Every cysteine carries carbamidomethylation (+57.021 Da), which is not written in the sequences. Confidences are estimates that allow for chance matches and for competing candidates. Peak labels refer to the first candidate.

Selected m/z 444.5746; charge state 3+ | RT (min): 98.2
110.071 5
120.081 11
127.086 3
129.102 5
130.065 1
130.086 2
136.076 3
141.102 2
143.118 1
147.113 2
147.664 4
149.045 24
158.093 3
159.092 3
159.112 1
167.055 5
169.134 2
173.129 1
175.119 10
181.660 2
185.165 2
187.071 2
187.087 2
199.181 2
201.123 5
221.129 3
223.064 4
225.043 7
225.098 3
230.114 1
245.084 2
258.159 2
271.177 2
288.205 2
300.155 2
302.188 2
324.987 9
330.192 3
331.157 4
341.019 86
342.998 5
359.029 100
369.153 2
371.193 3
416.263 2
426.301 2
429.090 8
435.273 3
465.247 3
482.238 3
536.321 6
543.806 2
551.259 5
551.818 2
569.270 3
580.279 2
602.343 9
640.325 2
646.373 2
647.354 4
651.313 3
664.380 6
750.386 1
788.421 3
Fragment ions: y1 (175.119); y2 (288.205); y3 (435.273); y4 (536.321); y5 (664.380); b2 (225.098); b4 (369.153); b5 (482.238); b6 (569.270); y1-NH3 (158.093); y2-NH3 (271.177); y5-H2O (646.373); y5-NH3 (647.354); b6-H2O (551.259); imm(H) (110.071); imm(F) (120.081)
Assignment: HSSGLSVQTFLR, near certain
Modifications: none
Molecular formula: C58H94N18O18
Theoretical neutral mass: 1330.6993 Da
Error: +2.0 ppm
Share of listed intensity explained: 16%
Backbone bonds with an ion: 9 of 11
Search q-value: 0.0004
From protein: Histidinol dehydrogenase (hisD, P9WNW9)
Position in protein: 392-403
Residues the ladder does not order: H1-S2, S3-G4

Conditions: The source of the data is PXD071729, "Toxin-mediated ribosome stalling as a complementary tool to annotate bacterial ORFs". The origin of the sample is Mycobacterium tuberculosis H37Rv. Enzyme: trypsin. MS/MS acquired on Orbitrap Eclipse.